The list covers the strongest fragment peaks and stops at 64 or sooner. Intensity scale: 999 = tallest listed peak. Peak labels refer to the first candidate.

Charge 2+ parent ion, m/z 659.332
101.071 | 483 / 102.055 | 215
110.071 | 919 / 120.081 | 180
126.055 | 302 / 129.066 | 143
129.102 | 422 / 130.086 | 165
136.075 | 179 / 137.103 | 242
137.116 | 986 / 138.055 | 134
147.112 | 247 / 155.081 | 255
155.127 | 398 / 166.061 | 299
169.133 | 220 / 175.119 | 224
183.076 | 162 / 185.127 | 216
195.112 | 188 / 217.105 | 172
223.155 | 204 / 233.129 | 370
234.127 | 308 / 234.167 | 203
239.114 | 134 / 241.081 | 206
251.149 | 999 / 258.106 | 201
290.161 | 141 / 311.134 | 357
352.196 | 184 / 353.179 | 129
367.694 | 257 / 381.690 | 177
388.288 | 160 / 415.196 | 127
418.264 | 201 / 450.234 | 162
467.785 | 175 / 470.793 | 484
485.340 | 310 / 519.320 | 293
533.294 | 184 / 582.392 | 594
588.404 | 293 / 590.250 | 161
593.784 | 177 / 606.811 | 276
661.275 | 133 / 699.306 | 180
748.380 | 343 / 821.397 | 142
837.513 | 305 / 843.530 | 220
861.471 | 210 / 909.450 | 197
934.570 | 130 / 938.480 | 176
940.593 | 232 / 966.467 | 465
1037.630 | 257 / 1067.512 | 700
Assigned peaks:
101.071,Q immonium
102.055,E immonium
110.071,H immonium
185.127,y1
223.155,a2
251.149,b2
352.196,b3
593.784,y10-H2O++
699.306,y5
909.450,y7
966.467,y8
1067.512,y9
Peptide: LHTGPLPEQC(cam)R(+10) 0.99
Formula: C49[13C]6H90N14[15N]4O17S | Calculated mass: 1316.6535 Da | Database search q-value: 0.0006 | Organism: Homo sapiens

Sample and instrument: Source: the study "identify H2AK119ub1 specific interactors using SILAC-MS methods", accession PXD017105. The origin of the sample is Homo sapiens. Experimental condition: strain: HEK293T; material: nuclear extract pull-down; extract: mononucleosome pull-down, in-gel digest; bait: H2AK119ub1 mononucleosome and unmodified H2A mononucleosome mixed. Digestion: trypsin. Precursors were fragmented using HCD; instrument: Q Exactive.